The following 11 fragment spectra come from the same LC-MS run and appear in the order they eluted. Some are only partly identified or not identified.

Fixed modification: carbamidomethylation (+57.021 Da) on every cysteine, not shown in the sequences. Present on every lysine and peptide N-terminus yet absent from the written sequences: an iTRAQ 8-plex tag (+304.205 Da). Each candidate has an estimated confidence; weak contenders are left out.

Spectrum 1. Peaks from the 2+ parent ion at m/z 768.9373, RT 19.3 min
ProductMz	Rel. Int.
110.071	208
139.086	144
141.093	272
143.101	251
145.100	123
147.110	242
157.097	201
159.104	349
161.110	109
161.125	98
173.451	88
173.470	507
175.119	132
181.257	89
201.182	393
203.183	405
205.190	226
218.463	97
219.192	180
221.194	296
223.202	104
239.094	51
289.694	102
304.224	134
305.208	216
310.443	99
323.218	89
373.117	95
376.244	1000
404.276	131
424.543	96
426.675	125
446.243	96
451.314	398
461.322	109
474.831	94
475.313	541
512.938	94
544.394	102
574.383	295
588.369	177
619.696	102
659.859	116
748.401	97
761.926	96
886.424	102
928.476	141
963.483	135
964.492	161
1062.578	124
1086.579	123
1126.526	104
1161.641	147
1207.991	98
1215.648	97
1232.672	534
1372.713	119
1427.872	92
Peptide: AVVTNCHK
Probability correct: 98%
Calculated mass: 1535.8704 Da; Explained intensity: 33%
Marked peaks: 451.31 y1, 588.37 y2, 748.40 y3, 963.48 y5, 1062.58 y6, 1161.64 y7, 376.24 b1, 475.31 b2, 574.38 b3, 1086.58 b7, 110.07 H immonium, 305.21 whole tag, 964.49 y5 iso1

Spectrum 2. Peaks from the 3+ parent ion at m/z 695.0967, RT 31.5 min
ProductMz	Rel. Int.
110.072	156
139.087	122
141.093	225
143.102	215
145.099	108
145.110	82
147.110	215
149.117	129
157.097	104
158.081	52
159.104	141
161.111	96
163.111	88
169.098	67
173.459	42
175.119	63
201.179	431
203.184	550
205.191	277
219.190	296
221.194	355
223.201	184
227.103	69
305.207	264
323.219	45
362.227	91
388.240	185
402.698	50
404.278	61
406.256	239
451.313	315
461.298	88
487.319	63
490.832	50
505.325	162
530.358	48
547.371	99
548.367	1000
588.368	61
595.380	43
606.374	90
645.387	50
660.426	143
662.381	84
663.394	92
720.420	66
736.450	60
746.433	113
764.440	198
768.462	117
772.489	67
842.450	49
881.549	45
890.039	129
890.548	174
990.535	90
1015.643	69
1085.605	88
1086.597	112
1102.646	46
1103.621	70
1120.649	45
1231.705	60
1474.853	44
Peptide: TVTGTPELKPK
Probability correct: 99%
Calculated mass: 2082.2817 Da; Explained intensity: 35%
Marked peaks: 451.31 y1, 548.37 y2, 490.83 y3(2+), 547.37 y4(2+), 660.43 y6(2+), 406.26 b1, 505.33 b2, 606.37 b3, 663.39 b4, 764.44 b5, 990.54 b7, 1103.62 b8, 768.46 b9(2+), 530.36 y2-18, 487.32 b2-18, 588.37 b3-18, 645.39 b4-18, 746.43 b5-18, 1085.61 b8-18, 736.45 a5

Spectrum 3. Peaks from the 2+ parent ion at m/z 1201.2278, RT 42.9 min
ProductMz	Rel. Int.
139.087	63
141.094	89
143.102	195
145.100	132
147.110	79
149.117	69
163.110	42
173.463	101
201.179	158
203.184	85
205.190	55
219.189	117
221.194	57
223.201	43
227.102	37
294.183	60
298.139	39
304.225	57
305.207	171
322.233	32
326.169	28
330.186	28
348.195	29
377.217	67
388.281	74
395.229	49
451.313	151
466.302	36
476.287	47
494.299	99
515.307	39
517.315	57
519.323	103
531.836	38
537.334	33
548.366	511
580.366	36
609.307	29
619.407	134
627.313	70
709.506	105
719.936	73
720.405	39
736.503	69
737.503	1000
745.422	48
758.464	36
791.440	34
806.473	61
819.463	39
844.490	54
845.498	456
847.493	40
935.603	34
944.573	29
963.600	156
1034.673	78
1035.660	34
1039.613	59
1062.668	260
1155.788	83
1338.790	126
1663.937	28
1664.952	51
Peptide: KPEVPPVTVPEAPK picked at isotope +1
Probability correct: 99%
Calculated mass: 2399.4556 Da; Explained intensity: 53%
Marked peaks: 451.31 y1, 548.37 y2, 619.41 y3, 845.50 y5, 944.57 y6, 1338.79 y10, 1663.94 y13, 737.50 b1, 963.60 b3, 1062.67 b4, 719.94 b8-18(2+), 709.51 a1, 935.60 a3, 1034.67 a4, 227.10 internal PE, 298.14 internal PEA, 326.17 internal PEV, 395.23 internal PPVT, 1664.95 y13 iso1

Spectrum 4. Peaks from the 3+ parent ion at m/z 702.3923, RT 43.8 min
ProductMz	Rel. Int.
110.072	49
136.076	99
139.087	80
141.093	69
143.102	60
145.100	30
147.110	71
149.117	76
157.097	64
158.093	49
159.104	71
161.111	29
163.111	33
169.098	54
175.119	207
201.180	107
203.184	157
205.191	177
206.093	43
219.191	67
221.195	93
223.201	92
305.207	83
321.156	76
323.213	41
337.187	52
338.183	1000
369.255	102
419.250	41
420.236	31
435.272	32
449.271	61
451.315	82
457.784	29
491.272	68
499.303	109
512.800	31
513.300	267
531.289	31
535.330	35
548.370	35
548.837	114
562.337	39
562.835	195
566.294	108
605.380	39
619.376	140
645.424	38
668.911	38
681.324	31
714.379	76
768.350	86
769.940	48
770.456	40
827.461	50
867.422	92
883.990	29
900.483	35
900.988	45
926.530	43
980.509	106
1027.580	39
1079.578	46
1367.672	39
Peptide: KCQVLVSDIDYR picked at isotope +1
Probability correct: 99%
Calculated mass: 2103.1608 Da; Explained intensity: 52%
Marked peaks: 175.12 y1, 338.18 y2, 566.29 y4, 681.32 y5, 768.35 y6, 867.42 y7, 980.51 y8, 1079.58 y9, 1367.67 y11, 369.26 b1(2+), 449.27 b2(2+), 513.30 b3(2+), 562.84 b4(2+), 619.38 b5(2+), 668.91 b6(2+), 769.94 b8(2+), 883.99 b10(2+), 158.09 y1-17, 321.16 y2-17, 531.29 y9-18(2+), 136.08 Y immonium

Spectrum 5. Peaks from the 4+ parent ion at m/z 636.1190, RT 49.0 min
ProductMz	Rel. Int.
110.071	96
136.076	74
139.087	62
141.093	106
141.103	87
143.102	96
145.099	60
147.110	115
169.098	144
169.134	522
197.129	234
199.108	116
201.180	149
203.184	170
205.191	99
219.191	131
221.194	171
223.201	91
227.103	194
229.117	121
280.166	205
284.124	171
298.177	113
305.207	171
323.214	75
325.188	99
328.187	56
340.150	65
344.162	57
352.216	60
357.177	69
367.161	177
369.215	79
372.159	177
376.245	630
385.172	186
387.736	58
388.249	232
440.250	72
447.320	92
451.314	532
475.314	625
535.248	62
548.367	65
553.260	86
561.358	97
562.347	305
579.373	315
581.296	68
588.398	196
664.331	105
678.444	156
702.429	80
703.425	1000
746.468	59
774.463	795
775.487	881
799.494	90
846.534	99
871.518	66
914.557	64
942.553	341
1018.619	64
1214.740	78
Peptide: AVLDAPAPEGTPVTAAPVQK picked at isotope +1
Probability correct: 99%
Calculated mass: 2539.4471 Da; Explained intensity: 75%
Marked peaks: 451.31 y1, 579.37 y2, 678.44 y3, 775.49 y4, 388.25 y4(2+), 846.53 y5, 1018.62 y7, 1214.74 y9, 376.25 b1, 475.31 b2, 588.40 b3, 703.43 b4, 774.46 b5, 871.52 b6, 942.55 b7, 562.35 y2-17, 447.32 a2, 746.47 a5, 914.56 a7, 141.10 internal AP-28, 169.10 internal AP, 169.13 internal PV-28, 197.13 internal PV, 199.11 internal TP, 227.10 internal PE, 229.12 internal LD, 280.17 internal TPV-18, 284.12 internal DAP, 298.18 internal TPV, 325.19 internal PVQ, 328.19 internal VLD, 385.17 internal PEGT, 440.25 internal PVTAA, 553.26 internal PAPEGT

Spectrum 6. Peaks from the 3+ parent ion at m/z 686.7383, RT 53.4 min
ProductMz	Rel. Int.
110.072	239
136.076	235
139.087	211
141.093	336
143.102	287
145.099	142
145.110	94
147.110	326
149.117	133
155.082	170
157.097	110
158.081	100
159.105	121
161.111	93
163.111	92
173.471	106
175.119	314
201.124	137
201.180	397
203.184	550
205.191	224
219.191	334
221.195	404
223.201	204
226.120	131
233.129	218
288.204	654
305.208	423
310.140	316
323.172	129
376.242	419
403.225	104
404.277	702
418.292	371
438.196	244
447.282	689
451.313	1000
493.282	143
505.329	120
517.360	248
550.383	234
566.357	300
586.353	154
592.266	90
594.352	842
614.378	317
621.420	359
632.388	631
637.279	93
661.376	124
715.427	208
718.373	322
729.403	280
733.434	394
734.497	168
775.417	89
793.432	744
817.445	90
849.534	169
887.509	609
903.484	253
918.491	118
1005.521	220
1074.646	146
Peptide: VLDTPGPPQN(deam)LAVK
Probability correct: 98%
Calculated mass: 2057.1982 Da; Explained intensity: 32%
Marked peaks: 451.31 y1, 550.38 y2, 621.42 y3, 734.50 y4, 849.53 y5, 1074.65 y7, 586.35 y8(2+), 404.28 b1, 517.36 b2, 632.39 b3, 733.43 b4, 887.51 b6, 614.38 b3-18, 715.43 b4-18, 323.17 internal PPQ, 438.20 internal PPQN(deam), 592.27 internal PGPPQN(deam)

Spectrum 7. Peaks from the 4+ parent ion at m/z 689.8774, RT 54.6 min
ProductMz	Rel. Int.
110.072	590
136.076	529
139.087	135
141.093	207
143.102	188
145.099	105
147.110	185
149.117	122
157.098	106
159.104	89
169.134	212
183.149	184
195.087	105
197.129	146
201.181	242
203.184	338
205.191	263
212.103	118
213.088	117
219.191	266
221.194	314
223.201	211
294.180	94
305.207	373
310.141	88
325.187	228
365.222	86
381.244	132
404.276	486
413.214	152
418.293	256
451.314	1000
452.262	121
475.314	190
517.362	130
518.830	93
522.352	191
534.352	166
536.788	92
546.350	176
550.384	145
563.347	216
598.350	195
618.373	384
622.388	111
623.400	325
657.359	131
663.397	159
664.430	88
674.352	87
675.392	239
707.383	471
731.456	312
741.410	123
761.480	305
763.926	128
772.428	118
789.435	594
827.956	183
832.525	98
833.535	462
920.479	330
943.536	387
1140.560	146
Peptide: VAAENMYGVGEPVQATPITAK picked at isotope +2
Probability correct: 95%
Calculated mass: 2753.4883 Da; Explained intensity: 35%
Marked peaks: 451.31 y1, 522.35 y2, 623.40 y3, 833.54 y5, 404.28 b1, 475.31 b2, 546.35 b3, 675.39 b4, 789.44 b5, 920.48 b6, 1140.56 b8, 827.96 y14-17(2+), 325.19 internal PVQ, 136.08 Y immonium

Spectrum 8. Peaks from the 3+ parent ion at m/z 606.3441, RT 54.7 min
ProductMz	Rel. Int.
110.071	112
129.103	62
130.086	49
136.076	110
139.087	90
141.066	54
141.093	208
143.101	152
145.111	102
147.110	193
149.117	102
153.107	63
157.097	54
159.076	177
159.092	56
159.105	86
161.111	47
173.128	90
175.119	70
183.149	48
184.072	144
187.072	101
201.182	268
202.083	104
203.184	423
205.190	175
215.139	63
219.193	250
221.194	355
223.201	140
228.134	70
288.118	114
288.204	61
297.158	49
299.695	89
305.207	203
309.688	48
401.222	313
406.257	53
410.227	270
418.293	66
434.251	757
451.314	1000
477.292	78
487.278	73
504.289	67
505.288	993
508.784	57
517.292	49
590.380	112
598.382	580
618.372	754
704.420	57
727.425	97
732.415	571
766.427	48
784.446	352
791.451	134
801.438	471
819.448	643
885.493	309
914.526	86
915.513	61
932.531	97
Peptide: EALNSLTGEFK
Probability correct: 99%
Calculated mass: 1816.0192 Da; Explained intensity: 64%
Marked peaks: 451.31 y1, 598.38 y2, 299.70 y2(2+), 727.43 y3, 784.45 y4, 885.49 y5, 434.25 b1, 505.29 b2, 618.37 b3, 732.42 b4, 819.45 b5, 932.53 b6, 487.28 b2-18, 801.44 b5-18, 914.53 b6-18, 406.26 a1, 477.29 a2, 590.38 a3, 704.42 a4, 791.45 a5, 141.07 internal TG-18, 159.08 internal TG, 184.07 internal NS-18, 187.07 internal GE, 202.08 internal NS, 215.14 internal LT, 228.13 internal LN, 288.12 internal TGE

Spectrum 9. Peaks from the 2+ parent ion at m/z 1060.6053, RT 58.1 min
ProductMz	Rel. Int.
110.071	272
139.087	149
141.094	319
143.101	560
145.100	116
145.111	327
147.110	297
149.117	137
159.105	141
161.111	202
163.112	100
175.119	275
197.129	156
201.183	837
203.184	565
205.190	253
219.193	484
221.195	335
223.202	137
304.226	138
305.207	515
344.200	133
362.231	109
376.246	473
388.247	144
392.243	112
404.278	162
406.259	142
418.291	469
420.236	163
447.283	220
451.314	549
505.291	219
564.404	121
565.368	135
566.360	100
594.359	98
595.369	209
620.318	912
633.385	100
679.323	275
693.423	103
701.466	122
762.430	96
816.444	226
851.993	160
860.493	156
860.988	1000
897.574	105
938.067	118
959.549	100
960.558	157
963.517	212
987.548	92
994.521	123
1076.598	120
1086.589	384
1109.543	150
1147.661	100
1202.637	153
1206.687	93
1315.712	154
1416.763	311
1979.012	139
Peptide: IFQADN(deam)DLPVHLK picked at isotope +1
Probability correct: 60%
Could also be: something else, 40%
Marked peaks: 451.31 y1, 564.40 y2, 701.47 y3, 897.57 y5, 418.29 b1, 565.37 b2, 693.42 b3, 994.52 b6, 1109.54 b7, 110.07 H immonium

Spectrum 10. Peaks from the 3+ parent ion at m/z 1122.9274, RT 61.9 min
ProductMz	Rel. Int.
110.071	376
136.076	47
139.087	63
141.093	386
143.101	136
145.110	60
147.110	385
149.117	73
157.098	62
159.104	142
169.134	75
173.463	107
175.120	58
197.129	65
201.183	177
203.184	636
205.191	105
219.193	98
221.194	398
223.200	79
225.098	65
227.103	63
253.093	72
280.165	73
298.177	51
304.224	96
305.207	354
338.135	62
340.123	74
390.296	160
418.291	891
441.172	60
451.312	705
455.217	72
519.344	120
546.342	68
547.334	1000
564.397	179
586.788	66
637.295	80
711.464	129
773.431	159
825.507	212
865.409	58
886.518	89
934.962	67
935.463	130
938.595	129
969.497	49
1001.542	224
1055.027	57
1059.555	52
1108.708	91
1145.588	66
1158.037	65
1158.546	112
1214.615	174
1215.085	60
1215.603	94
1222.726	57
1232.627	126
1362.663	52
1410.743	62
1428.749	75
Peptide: IEPELDGSSPVTSHDSSTNGLINFIK picked at isotope +1
Probability correct: 98%
Calculated mass: 3364.7612 Da; Explained intensity: 58%
Marked peaks: 451.31 y1, 564.40 y2, 711.46 y3, 825.51 y4, 938.60 y5, 1108.71 y7, 1222.73 y8, 969.50 y15(2+), 418.29 b1, 547.33 b2, 773.43 b4, 886.52 b5, 1001.54 b6, 1145.59 b8, 1232.63 b9, 1428.75 b11, 934.96 b15(2+), 1158.04 b20(2+), 1214.62 b21(2+), 546.34 y7-17(2+), 1410.74 b11-18, 390.30 a1, 519.34 a2, 169.13 internal PV-28, 197.13 internal PV, 225.10 internal SH, 253.09 internal HD, 340.12 internal SHD, 441.17 internal TSHD, 110.07 H immonium, 935.46 b15(2+) iso1, 1158.55 b20(2+) iso1

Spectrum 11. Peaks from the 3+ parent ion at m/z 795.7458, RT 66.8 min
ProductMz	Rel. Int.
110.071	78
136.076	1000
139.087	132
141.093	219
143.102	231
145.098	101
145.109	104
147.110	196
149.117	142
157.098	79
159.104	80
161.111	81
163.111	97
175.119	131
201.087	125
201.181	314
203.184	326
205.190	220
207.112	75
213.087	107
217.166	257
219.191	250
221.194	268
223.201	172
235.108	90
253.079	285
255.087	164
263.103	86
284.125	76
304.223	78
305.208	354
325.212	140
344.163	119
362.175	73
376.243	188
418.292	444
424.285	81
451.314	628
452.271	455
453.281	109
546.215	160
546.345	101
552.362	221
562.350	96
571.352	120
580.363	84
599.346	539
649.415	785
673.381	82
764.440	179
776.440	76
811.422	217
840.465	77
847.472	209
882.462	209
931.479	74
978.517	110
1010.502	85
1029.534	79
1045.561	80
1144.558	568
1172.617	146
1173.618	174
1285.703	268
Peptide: FFPDAFDYAELDPTK picked at isotope +1
Probability correct: 99%
Calculated mass: 2383.2197 Da; Explained intensity: 39%
Marked peaks: 451.31 y1, 552.36 y2, 649.42 y3, 325.21 y3(2+), 764.44 y4, 599.35 b2, 811.42 b4, 882.46 b5, 1029.53 b6, 1144.56 b7, 424.29 a1, 571.35 a2, 284.13 internal PDA, 546.22 internal PDAFD, 136.08 Y immonium

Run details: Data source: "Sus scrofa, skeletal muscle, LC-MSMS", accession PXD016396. The sample material stems from Sus scrofa domesticus. Conditions of this sample: run type: fraction series; strain: Duroc x Landrace x Large White crossbred; material: longissimus dorsi skeletal muscle; multiplexed diets: control (1.31% lysine), lysine deficiency (0.83% lysine), lysine rescue, pooled reference; fraction: 14. The peptides result from digestion with trypsin. The instrument was Orbitrap Fusion, and the fragmentation method was HCD.